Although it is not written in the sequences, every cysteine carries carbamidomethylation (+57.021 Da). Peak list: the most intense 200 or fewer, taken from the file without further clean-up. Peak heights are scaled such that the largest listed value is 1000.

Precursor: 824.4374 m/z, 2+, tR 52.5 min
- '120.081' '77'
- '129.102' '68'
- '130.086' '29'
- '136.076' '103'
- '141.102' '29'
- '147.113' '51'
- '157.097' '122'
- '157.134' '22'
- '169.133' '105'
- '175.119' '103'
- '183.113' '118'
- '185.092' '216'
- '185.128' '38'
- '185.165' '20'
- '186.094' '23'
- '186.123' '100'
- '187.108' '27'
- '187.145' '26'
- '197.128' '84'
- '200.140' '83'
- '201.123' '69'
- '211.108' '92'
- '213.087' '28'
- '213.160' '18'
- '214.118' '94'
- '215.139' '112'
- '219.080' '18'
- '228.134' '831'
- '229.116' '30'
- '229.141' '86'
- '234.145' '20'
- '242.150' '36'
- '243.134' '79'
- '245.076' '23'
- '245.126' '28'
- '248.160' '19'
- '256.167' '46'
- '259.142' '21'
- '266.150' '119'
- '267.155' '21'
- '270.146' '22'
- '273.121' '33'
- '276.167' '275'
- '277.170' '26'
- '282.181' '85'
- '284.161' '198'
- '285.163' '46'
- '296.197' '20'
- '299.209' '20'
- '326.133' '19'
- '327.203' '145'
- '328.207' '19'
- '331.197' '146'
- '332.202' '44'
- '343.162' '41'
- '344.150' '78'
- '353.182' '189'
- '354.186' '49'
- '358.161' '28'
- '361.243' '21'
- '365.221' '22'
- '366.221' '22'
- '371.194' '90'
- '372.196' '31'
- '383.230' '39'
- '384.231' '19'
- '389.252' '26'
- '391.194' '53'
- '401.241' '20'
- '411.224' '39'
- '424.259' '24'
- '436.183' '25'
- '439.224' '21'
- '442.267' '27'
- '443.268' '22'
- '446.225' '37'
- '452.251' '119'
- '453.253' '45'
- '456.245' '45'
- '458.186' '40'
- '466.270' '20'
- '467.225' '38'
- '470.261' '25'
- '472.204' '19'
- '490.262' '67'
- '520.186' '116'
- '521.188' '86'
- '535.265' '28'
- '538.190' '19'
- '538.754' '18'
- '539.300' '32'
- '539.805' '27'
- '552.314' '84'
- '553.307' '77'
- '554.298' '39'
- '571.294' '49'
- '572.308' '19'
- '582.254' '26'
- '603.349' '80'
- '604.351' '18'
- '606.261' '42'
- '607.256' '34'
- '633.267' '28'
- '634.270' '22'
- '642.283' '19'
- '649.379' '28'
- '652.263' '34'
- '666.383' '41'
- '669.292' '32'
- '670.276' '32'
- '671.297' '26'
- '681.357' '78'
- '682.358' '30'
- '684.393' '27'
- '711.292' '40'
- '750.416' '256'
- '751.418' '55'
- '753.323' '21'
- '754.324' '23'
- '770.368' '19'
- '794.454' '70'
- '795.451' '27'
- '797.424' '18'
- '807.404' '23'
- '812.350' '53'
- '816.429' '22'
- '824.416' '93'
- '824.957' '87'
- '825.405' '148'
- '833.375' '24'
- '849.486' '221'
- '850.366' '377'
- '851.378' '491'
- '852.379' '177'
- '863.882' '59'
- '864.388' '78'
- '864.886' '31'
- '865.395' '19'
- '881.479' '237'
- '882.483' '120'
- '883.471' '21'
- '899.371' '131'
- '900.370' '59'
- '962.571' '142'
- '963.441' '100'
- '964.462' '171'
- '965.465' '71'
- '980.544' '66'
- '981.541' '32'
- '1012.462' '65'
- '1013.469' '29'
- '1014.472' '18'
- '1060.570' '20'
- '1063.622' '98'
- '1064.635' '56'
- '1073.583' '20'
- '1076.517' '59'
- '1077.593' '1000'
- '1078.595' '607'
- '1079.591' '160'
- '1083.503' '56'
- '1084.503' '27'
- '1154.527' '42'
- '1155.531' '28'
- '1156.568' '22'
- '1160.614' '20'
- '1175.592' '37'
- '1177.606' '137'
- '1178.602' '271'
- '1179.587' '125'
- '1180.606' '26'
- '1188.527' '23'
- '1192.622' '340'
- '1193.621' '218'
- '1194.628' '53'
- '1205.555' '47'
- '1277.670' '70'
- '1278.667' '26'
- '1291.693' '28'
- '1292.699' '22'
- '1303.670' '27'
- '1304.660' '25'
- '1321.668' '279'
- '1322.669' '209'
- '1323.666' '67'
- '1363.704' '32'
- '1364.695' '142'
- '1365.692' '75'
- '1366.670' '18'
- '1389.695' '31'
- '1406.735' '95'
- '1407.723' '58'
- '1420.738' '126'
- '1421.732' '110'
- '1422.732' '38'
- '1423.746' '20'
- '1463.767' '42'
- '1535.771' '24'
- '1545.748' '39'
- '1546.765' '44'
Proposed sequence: LNVEDPVSLEYITR, probability 0.99
Modifications: none
Precursor error: +5.3 ppm
Intensity explained: 40%
Backbone bonds with an ion: 11 of 13
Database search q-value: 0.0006
Observed mass: 1646.860 Da
Annotation:
175.119 → y1
276.167 → y2
389.252 → y3
552.314 → y4
681.357 → y5
881.479 → y7
980.544 → y8
1077.593 → y9
539.300 → y9^2+
1192.622 → y10
1321.668 → y11
1420.738 → y12
228.134 → b2
327.203 → b3
456.245 → b4
259.142 → y2-NH3
1060.570 → y9-NH3
1175.592 → y10-NH3
211.108 → b2-NH3
439.224 → b4-NH3
200.140 → a2
299.209 → a3
266.150 → internal PVS-H2O
284.161 → internal PVS
343.162 → internal NVE
458.186 → internal NVED
136.076 → Imm-Y
267.155 → internal PVS-H2O 13C
277.170 → y2 13C
285.163 → internal PVS 13C
328.207 → b3 13C
539.805 → y9^2+ 13C
682.358 → y5 13C
882.483 → y7 13C
981.541 → y8 13C
1078.595 → y9 13C
1079.591 → y9 13C2
1193.621 → y10 13C
1194.628 → y10 13C2
1322.669 → y11 13C
1323.666 → y11 13C2
1421.732 → y12 13C
1422.732 → y12 13C2
1423.746 → y12 13C3

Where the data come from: Experimental condition: organism: Turritopsis sp; material: early stolon; treatment: mechanical injury. The proteins underwent trypsin digestion. The peptide ions were fragmented by HCD; the mass spectrometer was LTQ Orbitrap.